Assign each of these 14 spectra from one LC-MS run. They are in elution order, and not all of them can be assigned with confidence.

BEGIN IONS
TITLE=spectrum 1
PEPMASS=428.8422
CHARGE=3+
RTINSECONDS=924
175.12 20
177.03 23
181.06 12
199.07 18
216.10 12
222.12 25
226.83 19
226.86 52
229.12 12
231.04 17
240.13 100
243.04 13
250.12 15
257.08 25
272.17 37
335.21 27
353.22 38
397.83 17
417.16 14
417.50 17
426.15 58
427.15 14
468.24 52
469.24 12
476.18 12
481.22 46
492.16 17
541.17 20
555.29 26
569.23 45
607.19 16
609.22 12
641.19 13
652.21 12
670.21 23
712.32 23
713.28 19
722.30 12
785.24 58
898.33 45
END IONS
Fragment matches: -
Putative peptide: no reliable match

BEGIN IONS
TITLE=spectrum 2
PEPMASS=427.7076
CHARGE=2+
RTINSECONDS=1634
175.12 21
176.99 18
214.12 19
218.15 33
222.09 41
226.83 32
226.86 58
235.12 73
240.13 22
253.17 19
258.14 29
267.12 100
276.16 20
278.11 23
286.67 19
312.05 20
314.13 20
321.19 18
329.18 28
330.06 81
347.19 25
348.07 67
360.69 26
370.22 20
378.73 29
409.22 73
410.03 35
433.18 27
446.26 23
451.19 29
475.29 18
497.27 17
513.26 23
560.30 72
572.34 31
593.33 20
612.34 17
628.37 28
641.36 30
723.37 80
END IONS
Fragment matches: 218.15 is y2; 347.19 is y3; 446.26 is y4; 560.30 is y5; 723.37 is y6; 329.18 is y3-18; 267.12 is a2
Putative peptide: MYNVEAK
Conf.: very strong, 99%
Next best: none
Elemental formula: C37H59N9O12S
Matched intensity: 26%
Order not fixed by the main ion series: A6-K7

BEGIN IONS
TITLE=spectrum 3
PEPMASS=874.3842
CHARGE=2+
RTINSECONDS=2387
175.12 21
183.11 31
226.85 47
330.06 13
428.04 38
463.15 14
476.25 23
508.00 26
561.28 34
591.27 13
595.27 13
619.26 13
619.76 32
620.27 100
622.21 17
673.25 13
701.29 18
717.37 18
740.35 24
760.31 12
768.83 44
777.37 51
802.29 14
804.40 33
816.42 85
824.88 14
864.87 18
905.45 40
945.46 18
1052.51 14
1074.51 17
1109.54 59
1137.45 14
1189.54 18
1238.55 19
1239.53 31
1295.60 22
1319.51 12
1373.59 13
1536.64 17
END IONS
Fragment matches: 175.12 is y1; 561.28 is y5; 717.37 is y7; 804.40 is y8; 905.45 is y9; 1052.51 is y10; 1109.54 is y11; 1295.60 is y13; 740.35 is y15^2; 622.21 is b7-17
Putative peptide: N[Ammonia-loss]GNPSGEGFTSGVTNNGR
Conf.: very weak, 35%
Next best: NGN[Ammonia-loss]PSGEGFTSGVTNNGR [very weak, 35%]
The doubt is over which residue is modified.

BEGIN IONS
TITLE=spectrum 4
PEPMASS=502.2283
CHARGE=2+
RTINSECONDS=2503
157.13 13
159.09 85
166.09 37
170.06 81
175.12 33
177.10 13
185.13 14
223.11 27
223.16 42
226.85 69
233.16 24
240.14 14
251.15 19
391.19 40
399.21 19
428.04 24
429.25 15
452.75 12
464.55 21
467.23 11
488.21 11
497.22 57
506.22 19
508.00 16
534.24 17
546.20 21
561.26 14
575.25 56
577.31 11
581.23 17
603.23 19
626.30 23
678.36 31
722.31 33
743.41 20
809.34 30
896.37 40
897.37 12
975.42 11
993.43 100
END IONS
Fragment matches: 166.09 is y1; 223.11 is y2; 581.23 is b5
Putative peptide: EHNAEVTGF
Conf.: weak, 50%
Next best: none

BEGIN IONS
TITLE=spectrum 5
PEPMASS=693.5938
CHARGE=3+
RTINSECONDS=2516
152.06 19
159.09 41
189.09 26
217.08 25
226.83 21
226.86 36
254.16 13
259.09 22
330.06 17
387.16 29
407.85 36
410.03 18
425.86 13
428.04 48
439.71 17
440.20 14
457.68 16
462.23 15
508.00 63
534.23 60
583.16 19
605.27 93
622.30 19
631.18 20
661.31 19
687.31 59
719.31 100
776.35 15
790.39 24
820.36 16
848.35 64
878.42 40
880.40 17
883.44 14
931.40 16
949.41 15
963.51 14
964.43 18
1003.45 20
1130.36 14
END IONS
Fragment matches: 387.16 is b3; 534.23 is b4; 605.27 is b5; 719.31 is b6; 848.35 is b7; 949.41 is b8; 931.40 is b8-18; 820.36 is a7
Putative peptide: RDDFANETADDAEAGDSEE with a sodium ion in place of a proton (+21.982 Da); the site is not settled
Conf.: weak, 40%
Next best: none

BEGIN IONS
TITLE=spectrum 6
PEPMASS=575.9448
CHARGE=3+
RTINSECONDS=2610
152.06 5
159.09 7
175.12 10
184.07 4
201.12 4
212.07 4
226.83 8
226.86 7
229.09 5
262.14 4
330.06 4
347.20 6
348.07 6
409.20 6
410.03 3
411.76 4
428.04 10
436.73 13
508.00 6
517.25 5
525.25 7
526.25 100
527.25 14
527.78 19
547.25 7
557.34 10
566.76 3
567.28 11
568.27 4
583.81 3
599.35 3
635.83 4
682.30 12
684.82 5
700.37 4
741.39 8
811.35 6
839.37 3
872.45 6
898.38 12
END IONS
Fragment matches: 262.14 is y2; 409.20 is y3; 567.28 is y5; 682.30 is y6; 811.35 is y7; 898.38 is y8
Putative peptide: LKDLETQSQ[Deamidated]DGTFDK
Conf.: strong, 90%
Next best: none
Elemental formula: C73H116N18O30
Matched intensity: 14%
Species: Escherichia coli
Order not fixed by the main ion series: L1-Q7, G11-T12, D14-K15

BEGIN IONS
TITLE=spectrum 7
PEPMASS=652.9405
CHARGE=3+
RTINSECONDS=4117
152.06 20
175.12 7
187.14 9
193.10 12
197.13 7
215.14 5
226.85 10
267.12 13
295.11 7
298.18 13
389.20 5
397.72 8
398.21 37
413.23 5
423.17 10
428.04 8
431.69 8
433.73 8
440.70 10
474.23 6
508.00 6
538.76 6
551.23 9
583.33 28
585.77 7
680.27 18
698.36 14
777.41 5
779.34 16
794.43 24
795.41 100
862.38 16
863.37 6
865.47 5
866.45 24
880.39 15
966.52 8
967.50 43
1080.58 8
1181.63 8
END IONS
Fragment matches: 175.12 is y1; 474.23 is y4; 193.10 is a2
Putative peptide: GYDEINLNVGC[Glutathione]PSDR
Conf.: very weak, 35%
Next best: none

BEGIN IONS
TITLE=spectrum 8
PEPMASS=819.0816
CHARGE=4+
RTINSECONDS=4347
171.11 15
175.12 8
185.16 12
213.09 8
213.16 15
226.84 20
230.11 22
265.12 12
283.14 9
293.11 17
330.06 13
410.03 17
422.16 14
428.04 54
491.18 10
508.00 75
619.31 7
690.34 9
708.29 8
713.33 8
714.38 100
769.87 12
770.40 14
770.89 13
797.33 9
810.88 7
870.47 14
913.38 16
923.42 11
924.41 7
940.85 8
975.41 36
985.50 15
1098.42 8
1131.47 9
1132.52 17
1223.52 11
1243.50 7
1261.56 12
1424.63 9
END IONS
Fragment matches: 619.31 is y6; 690.34 is y7; 1098.42 is y8; 940.85 is y14^2; 171.11 is b2; 1261.56 is b11-17
Putative peptide: AVYFPHQASNYDPDYDYEC[Glutathione]ATQDGAK
Conf.: weak, 40%
Next best: none

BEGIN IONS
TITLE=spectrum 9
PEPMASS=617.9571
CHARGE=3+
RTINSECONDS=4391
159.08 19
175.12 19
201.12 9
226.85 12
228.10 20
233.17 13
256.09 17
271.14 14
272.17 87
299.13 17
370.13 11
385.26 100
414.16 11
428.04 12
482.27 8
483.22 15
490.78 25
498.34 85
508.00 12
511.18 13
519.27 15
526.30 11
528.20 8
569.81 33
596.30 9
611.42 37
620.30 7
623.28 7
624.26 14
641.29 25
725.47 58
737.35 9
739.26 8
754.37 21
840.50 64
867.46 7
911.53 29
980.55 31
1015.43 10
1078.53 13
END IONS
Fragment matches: 1015.43 is y8; 233.17 is a2
Putative peptide: FLQWYVSEQHEEEK
Conf.: weak, 55%
Next best: none

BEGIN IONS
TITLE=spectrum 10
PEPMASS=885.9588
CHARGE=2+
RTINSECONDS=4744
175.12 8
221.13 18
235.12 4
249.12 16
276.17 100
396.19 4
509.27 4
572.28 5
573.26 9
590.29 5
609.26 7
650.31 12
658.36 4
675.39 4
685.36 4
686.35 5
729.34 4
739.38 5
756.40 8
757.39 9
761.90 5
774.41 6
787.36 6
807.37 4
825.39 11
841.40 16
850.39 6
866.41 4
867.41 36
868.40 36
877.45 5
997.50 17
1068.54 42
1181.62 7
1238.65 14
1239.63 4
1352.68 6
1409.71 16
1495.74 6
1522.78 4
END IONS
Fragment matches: 175.12 is y1; 276.17 is y2; 650.31 is y6; 787.36 is y7; 997.50 is y9; 1068.54 is y10; 1181.62 is y11; 1238.65 is y12; 1352.68 is y13; 1409.71 is y14; 1522.78 is y15; 761.90 is y15^2; 249.12 is b2; 590.29 is b6; 774.41 is b8; 1495.74 is b15; 866.41 is y8-18; 572.28 is b6-18; 573.26 is b6-17; 685.36 is b7-18; 686.35 is b7-17; 756.40 is b8-18; 757.39 is b8-17; 739.38 is b15-18^2; 221.13 is a2; 877.45 is p-17^2; 235.12 is int. PH; 609.26 is int. PHGTTD
Putative peptide: TFLGNGIAIPHGTTDTR
Conf.: very strong, 99%
Next best: none
Elemental formula: C77H123N23O25
Matched intensity: 73%
Species: Escherichia coli
Order not fixed by the main ion series: T1-F2, I9-P10, G12-D15

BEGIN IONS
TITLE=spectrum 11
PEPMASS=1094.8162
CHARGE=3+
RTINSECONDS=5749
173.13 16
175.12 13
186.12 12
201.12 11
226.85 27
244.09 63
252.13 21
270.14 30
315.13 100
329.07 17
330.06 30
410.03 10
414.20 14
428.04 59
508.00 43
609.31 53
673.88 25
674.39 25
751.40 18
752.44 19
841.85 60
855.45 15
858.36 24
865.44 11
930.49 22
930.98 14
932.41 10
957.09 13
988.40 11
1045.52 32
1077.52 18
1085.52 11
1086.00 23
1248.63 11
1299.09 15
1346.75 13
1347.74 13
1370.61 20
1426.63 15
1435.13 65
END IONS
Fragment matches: 175.12 is y1; 609.31 is y5; 855.45 is y7; 1435.13 is y23^2; 244.09 is b2; 315.13 is b3; 414.20 is b4
Putative peptide: DQAVPPTINLDNPDEGC[Glutathione]DLDFVPHEAR
Conf.: very weak, 30%
Next best: none

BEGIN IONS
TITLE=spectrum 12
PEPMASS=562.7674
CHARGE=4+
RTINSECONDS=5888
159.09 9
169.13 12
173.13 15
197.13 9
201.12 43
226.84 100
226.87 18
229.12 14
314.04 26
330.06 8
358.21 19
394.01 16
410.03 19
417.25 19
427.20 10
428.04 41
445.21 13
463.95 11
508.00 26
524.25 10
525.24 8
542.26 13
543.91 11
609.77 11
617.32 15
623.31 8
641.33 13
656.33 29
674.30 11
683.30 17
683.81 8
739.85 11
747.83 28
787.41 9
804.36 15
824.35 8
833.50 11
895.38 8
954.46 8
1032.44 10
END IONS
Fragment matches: 824.35 is y4; 895.38 is y5; 1032.44 is y6; 674.30 is y9^2; 747.83 is y10^2; 445.21 is b5; 542.26 is b6; 641.33 is b7; 427.20 is b5-18; 524.25 is b6-18; 525.24 is b6-17; 623.31 is b7-18
Putative peptide: VSGNSPVIFDVTHALQC[Glutathione]R
Conf.: very weak, 35%
Next best: none

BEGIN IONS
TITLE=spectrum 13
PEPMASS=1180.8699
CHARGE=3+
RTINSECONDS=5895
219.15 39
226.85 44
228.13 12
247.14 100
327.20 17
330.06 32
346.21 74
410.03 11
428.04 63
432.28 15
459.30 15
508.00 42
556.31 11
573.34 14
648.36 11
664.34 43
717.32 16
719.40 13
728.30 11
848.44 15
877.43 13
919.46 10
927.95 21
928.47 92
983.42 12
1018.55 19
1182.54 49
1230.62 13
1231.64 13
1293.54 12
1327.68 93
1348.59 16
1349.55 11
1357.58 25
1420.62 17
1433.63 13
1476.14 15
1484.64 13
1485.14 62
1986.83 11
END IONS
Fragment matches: 432.28 is y4; 648.36 is y6; 719.40 is y7; 848.44 is y8; 1018.55 is y10; 1230.62 is y12; 1327.68 is y13; 664.34 is y13^2; 1484.64 is y26^2; 247.14 is b2; 346.21 is b3; 459.30 is b4; 573.34 is b5; 1476.14 is y26-17^2; 556.31 is b5-17; 219.15 is a2; 228.13 is int. IN; 327.20 is int. VIN
Putative peptide: VFVINPGTPNAEC[Carbamidomethyl]GVSYC[Glutathione]PPDAVEATDTALK
Conf.: very weak, 35%
Next best: none

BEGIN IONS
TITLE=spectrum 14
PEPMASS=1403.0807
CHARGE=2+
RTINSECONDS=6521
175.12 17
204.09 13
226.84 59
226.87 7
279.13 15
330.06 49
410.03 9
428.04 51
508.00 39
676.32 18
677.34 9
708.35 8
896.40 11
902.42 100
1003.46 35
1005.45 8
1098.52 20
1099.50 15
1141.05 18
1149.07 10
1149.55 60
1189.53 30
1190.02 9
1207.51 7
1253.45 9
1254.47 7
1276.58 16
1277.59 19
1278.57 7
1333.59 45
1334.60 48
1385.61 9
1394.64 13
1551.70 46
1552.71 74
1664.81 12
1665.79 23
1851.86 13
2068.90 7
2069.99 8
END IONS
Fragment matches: 175.12 is y1; 676.32 is y6; 902.42 is y8; 1003.46 is y9; 1189.53 is y10; 1276.58 is y11; 1333.59 is y12; 1551.70 is y14; 1664.81 is y15; 1253.45 is b11; 1277.59 is y11 iso1; 1334.60 is y12 iso1; 1552.71 is y14 iso1
Putative peptide: DDGTTSC[Carbamidomethyl]GC[Carbamidomethyl]WIFAGSWTPEGNQMAR picked at isotope +1
Conf.: strong, 90%
Next best: none
Elemental formula: C117H170N34O41S3
Matched intensity: 48%
Species: Escherichia coli
Order not fixed by the main ion series: D1-W10, F12-A13, P18-E19, G20-A24

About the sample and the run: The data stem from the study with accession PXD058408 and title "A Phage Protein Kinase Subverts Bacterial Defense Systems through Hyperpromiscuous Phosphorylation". The sample under study is from Escherichia coli. The digest was prepared with trypsin. Dissociation method: HCD.